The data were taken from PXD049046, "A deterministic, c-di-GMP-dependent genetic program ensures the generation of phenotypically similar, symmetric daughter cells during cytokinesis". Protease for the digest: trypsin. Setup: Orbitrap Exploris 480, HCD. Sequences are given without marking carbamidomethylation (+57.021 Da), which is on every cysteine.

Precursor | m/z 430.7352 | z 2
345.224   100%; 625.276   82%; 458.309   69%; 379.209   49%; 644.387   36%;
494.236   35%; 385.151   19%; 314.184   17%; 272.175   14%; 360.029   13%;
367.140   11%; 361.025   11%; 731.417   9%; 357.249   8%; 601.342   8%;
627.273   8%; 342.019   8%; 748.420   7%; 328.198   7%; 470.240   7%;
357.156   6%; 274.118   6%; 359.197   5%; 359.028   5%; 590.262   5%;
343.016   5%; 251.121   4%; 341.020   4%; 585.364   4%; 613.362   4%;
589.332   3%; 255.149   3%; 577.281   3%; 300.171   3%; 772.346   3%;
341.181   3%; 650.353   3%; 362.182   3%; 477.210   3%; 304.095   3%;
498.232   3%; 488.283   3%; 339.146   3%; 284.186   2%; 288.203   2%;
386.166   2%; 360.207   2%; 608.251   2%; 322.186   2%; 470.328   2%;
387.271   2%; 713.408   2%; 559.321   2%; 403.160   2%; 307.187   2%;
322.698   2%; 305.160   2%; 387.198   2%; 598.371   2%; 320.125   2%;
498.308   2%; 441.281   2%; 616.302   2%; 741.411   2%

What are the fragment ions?
345.224  y(3) +LGR
458.309  y(4) +I
644.387  y(5) +W
322.698  y(5)++
731.417  y(6) +S
403.160  b(3) +ESW
328.198  y(3)-NH3
441.281  y(4)-NH3
314.184  y(5)-NH3++
713.408  y(6)-H2O
385.151  b(3)-H2O
498.232  b(4)-H2O
272.175  internal WI-CO
274.118  internal SW
300.171  internal WI

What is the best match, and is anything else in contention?
ESWILGR
Probability correct: 90%
Close rivals: n/a
Likely also present: SFMDGFR (2+, m/z 430.19): y(2) 322.186, y(3) 379.209, y(4) 494.236, y(5) 625.276, y(6) 772.346